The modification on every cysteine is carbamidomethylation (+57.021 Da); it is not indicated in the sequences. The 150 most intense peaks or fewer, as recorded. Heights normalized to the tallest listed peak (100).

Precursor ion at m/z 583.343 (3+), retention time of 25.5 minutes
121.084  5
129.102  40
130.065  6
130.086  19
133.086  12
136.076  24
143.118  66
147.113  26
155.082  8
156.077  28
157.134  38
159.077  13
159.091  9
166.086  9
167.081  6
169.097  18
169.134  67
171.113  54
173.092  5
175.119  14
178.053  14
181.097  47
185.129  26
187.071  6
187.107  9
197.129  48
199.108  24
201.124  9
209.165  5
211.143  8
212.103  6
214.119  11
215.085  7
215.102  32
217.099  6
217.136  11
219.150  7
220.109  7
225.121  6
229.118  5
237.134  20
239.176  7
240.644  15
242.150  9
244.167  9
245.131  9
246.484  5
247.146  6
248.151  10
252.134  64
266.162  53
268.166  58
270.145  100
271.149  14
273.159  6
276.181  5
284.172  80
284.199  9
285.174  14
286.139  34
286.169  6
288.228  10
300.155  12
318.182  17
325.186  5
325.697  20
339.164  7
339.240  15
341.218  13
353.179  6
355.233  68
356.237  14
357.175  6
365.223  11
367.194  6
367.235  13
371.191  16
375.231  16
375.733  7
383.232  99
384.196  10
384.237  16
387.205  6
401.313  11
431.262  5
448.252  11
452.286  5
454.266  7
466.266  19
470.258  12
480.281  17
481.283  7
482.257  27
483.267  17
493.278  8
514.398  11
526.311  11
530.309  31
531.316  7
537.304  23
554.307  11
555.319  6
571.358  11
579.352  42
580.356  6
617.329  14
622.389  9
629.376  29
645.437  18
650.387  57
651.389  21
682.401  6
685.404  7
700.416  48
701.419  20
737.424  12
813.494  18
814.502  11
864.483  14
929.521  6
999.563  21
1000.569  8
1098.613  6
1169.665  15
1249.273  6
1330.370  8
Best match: PTAIPVAVDALAVFVHK (high)
PTMs: none | Calculated monoisotopic mass: 1747.0032 Da | Bond coverage: 14 of 16 | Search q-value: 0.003 | Order not fixed by the main ion series: P1-T2, F14-V15
Peak annotations: 270.145 b3, 383.232 b4, 284.172 y2, 355.233 a4, 252.134 b3-H2O, 268.166 internal-PVA, 650.387 b7, 171.113 a2, 266.162 y2-H2O, 700.416 y6, 181.097 b2-H2O, 579.352 b6, 129.102 y1-H2O, 286.139 internal-AVD, 530.309 y4, 629.376 y5, 482.257 internal-PVAVD, 147.113 y1, 199.108 b2, 651.389 b7+i, 999.563 y9, 701.419 y6+i, 130.086 y1-NH3, 813.494 y7, 480.281 b5, 318.182 internal-AVF, 371.191 internal-DALA, 384.237 b4+i, 1169.665 y11, 285.174 y2+i, 271.149 b3+i, 356.237 a4+i, 864.483 b9, 367.235 internal-PVAV, 300.155 internal-DAL, 814.502 y7+i, 622.389 a7, 284.199 internal-LAV, 242.150 a3, 1000.569 y9+i, 481.283 b5+i, 531.316 y4+i, 357.175 internal-AVDA, 580.356 b6+i, 452.286 a5, 431.262 internal-LAVF

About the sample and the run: Enzymatic digestion was performed using trypsin. Fragmentation by HCD; spectra measured on Q Exactive.